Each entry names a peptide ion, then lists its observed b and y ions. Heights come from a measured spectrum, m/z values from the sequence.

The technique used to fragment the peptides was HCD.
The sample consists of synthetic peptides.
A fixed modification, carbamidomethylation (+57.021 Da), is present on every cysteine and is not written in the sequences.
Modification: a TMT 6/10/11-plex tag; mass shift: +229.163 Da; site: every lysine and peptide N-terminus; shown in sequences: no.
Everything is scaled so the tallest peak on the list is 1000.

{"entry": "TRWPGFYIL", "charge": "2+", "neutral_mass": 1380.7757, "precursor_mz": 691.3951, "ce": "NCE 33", "mz_array": [569.306, 625.848, 555.318, 1137.604, 487.774, 245.186, 974.541, 487.319, 673.398, 709.392, 414.240, 132.102, 331.218, 385.729, 827.473, 895.471, 1051.572, 1250.688, 408.249], "intensity_array": [1000, 810, 420, 240, 210, 140, 110, 70, 60, 50, 30, 20, 20, 20, 20, 20, 20, 20, 10], "ion": ["b7(2+)", "b8(2+)", "y4", "b7", "b6(2+)", "y2", "b6", "b2", "b3", "y6", "b5(2+)", "y1", "b1", "b4(2+)", "b5", "y7", "y8", "b8", "y3"]}

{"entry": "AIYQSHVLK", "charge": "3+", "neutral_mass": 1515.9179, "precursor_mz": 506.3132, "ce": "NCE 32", "mz_array": [489.360, 588.428, 792.445, 465.256, 376.276, 705.413, 514.790, 363.247, 577.355, 414.291, 725.487, 812.519, 406.763, 571.332, 301.207, 929.504, 608.866, 552.324], "intensity_array": [1000, 520, 450, 430, 390, 250, 180, 150, 150, 120, 70, 50, 40, 40, 30, 30, 20, 10], "ion": ["y2", "y3", "b5", "b6(2+)", "y1", "b4", "b7(2+)", "y4(2+)", "b3", "b2", "y4", "y5", "y5(2+)", "b8(2+)", "b1", "b6", "y8(2+)", "y7(2+)"]}

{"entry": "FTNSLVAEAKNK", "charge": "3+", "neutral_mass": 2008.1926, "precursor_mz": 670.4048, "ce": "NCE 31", "mz_array": [459.810, 817.469, 816.988, 891.514, 709.443, 559.850, 792.445, 1091.593, 377.239, 490.319, 760.448, 1118.693, 376.276, 524.332, 679.361, 766.464, 962.551, 609.385, 665.927, 847.577, 424.292, 478.286, 592.329, 1217.762, 1162.631], "intensity_array": [1000, 781, 719, 594, 469, 375, 375, 375, 344, 344, 344, 312, 281, 281, 281, 250, 250, 219, 188, 156, 125, 125, 94, 94, 62], "ion": ["y4(2+)", "b11(2+)", "y11(2+)", "b6", "y9(2+)", "y6(2+)", "b5", "b8", "b1", "y2", "b10(2+)", "y6", "y1", "y5(2+)", "b4", "y10(2+)", "b7", "y7(2+)", "y8(2+)", "y3", "y3(2+)", "b2", "b3", "y7", "b9"]}

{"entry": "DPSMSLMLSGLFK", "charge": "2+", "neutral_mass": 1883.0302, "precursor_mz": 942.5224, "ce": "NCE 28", "mz_array": [345.197, 376.276, 780.482, 1539.848, 523.344, 693.450, 893.566, 991.479, 770.427, 860.439, 1024.606, 1104.563, 660.322, 747.354, 1224.722, 529.282, 1191.595, 636.428, 1137.690, 1361.701, 442.250, 1508.769], "intensity_array": [1000, 240, 240, 210, 180, 170, 160, 140, 130, 120, 110, 100, 90, 90, 70, 50, 50, 40, 40, 40, 30, 30], "ion": ["b1", "y1", "y5", "y12", "y2", "y4", "y6", "b7", "y12(2+)", "b6", "y7", "b8", "b4", "b5", "y9", "b3", "b9", "y3", "y8", "b11", "b2", "b12"]}

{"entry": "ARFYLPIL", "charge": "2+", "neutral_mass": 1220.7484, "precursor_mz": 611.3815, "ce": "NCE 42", "mz_array": [489.292, 440.766, 384.224, 880.524, 767.440, 245.186, 342.239, 457.308, 604.377, 301.207, 545.834, 132.102], "intensity_array": [1000, 742, 732, 423, 402, 175, 165, 144, 113, 103, 82, 62], "ion": ["b6(2+)", "b5(2+)", "b4(2+)", "b5", "b4", "y2", "y3", "b2", "b3", "b1", "b7(2+)", "y1"]}

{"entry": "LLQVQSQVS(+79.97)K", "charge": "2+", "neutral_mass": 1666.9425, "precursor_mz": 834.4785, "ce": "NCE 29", "mz_array": [343.254, 376.276, 584.397, 456.338, 683.465, 811.524, 898.556, 1125.683, 1026.615, 543.274], "intensity_array": [1000, 930, 800, 730, 570, 400, 200, 150, 130, 80], "ion": ["b1", "y1", "b3", "b2", "b4", "b5", "b6", "b8", "b7", "y2"]}

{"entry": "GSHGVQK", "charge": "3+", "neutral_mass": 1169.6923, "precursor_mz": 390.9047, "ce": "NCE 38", "mz_array": [256.145, 284.656, 504.334, 374.224, 376.276, 568.304, 660.424, 511.283, 603.403, 287.192, 334.190, 399.245, 667.372], "intensity_array": [1000, 540, 510, 440, 380, 230, 150, 120, 90, 70, 40, 30, 30], "ion": ["b3(2+)", "b4(2+)", "y2", "b2", "y1", "b4", "y4", "b3", "y3", "b1", "b5(2+)", "y5(2+)", "b5"]}

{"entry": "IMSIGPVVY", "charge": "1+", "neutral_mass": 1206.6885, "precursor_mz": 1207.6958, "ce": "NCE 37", "mz_array": [561.327, 474.295, 343.254, 731.432, 674.411, 927.553, 828.485, 1026.622, 281.150, 477.271], "intensity_array": [1000, 510, 420, 340, 220, 90, 40, 30, 20, 10], "ion": ["b3", "b2", "b1", "b5", "b4", "b7", "b6", "b8", "y2", "y4"]}

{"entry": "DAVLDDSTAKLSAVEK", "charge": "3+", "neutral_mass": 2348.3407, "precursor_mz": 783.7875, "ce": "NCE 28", "mz_array": [746.461, 737.911, 803.974, 794.453, 762.456, 345.197, 376.276, 515.303, 743.414, 858.441, 505.318, 416.234, 616.903, 837.969, 604.387, 675.424, 652.421, 918.030, 628.387, 861.488, 923.022, 987.543, 1003.083, 873.488, 702.945, 875.540, 967.564, 945.473, 1117.557], "intensity_array": [1000, 430, 430, 360, 350, 310, 310, 290, 290, 270, 230, 210, 160, 160, 150, 150, 140, 140, 120, 110, 110, 110, 110, 100, 90, 90, 70, 20, 10], "ion": ["y10(2+)", "b10(2+)", "y11(2+)", "b11(2+)", "y5", "b1", "y1", "b3", "b5", "b6", "y2", "b2", "y7(2+)", "b12(2+)", "y3", "y4", "y8(2+)", "y13(2+)", "b4", "y12(2+)", "b14(2+)", "b15(2+)", "y15(2+)", "b13(2+)", "y9(2+)", "y6", "y14(2+)", "b7", "b9"]}

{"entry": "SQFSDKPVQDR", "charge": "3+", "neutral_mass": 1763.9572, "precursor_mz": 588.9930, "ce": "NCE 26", "mz_array": [486.295, 795.930, 175.119, 794.388], "intensity_array": [1000, 667, 333, 333], "ion": ["y6(2+)", "b10(2+)", "y1", "b5"]}

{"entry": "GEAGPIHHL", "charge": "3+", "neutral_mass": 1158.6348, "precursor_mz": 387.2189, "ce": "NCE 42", "mz_array": [416.234, 269.161, 287.192, 487.271, 544.293, 406.220, 132.102, 519.304, 641.346, 754.430], "intensity_array": [1000, 540, 330, 330, 310, 130, 20, 20, 20, 10], "ion": ["b2", "y2", "b1", "b3", "b4", "y3", "y1", "y4", "b5", "b6"]}

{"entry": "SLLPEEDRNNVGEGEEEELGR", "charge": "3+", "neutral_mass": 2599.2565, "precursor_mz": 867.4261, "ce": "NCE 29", "mz_array": [543.370, 794.372, 1029.454, 430.286, 851.885, 1104.480, 918.416, 345.224, 1128.527, 317.202, 1013.535, 841.931, 916.406, 474.267, 769.466, 898.508, 934.963, 175.119, 603.310, 999.484, 1064.006, 732.352, 1213.580, 585.322, 1085.996, 1142.538, 1431.635, 748.899, 1203.549, 699.365, 232.140, 777.410, 1317.592, 1047.459, 642.343, 1185.069, 640.423, 602.278, 980.928], "intensity_array": [1000, 680, 610, 500, 460, 440, 400, 380, 360, 290, 290, 280, 230, 220, 220, 220, 220, 210, 200, 200, 190, 180, 180, 160, 160, 160, 140, 130, 130, 120, 100, 90, 90, 80, 70, 60, 20, 10, 10], "ion": ["b3", "y14(2+)", "y18(2+)", "b2", "y15(2+)", "y10", "y8", "y3", "b18(2+)", "b1", "b7", "b13(2+)", "y16(2+)", "y4", "b5", "b6", "b15(2+)", "y1", "y5", "b16(2+)", "b17(2+)", "y6", "b20(2+)", "b8(2+)", "y19(2+)", "y20(2+)", "y13", "b11(2+)", "y11", "b10(2+)", "y2", "b12(2+)", "y12", "y9", "b9(2+)", "b19(2+)", "b4", "y11(2+)", "y17(2+)"]}